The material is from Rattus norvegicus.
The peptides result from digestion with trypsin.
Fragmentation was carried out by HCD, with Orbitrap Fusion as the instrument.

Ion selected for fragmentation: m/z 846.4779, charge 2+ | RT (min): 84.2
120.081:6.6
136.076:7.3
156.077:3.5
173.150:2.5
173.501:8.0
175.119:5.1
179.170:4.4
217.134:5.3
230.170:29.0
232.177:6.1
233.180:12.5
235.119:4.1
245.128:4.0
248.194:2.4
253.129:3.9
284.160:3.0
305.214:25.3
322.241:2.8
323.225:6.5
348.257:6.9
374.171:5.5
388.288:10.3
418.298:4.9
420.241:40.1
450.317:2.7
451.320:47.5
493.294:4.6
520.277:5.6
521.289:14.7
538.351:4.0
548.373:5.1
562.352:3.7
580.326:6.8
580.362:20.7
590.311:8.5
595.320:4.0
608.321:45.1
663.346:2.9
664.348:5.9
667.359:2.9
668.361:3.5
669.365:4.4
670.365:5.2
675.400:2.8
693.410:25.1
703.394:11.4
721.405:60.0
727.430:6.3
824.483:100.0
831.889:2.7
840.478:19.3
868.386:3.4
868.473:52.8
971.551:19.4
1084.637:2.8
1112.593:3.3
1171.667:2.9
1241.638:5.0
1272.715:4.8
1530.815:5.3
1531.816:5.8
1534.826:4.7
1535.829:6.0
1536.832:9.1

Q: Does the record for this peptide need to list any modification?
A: Yes. The peptide carries the following: a TMTpro tag on the N-terminus and a TMTpro tag on K9.

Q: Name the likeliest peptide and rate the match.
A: [TMTpro]-DTSLFPFEK[TMTpro]
Assignment confidence: firm
Close rivals: none in contention

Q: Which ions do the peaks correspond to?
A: 120.081: imm. F; 217.134: FP-CO internal; 245.128: FP internal; 305.214: tag ion; 374.171: PFE internal; 420.241: b1; 451.320: y1; 493.294: a2; 521.289: b2; 562.352: y2-H2O; 580.326: a3; 580.362: y2; 590.311: b3-H2O; 608.321: b3; 693.410: a4; 703.394: b4-H2O; 721.405: b4; 727.430: y3; 824.483: y4; 840.478: a5; 868.473: b5; 971.551: y5; 1084.637: y6; 1112.593: b7; 1171.667: y7; 1241.638: b8; 1272.715: y8

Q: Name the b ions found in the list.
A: b1, b2, b3, b4, b5, b7 and b8.

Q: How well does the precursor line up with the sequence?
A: Computed m/z 846.4786, giving -0.9 ppm error.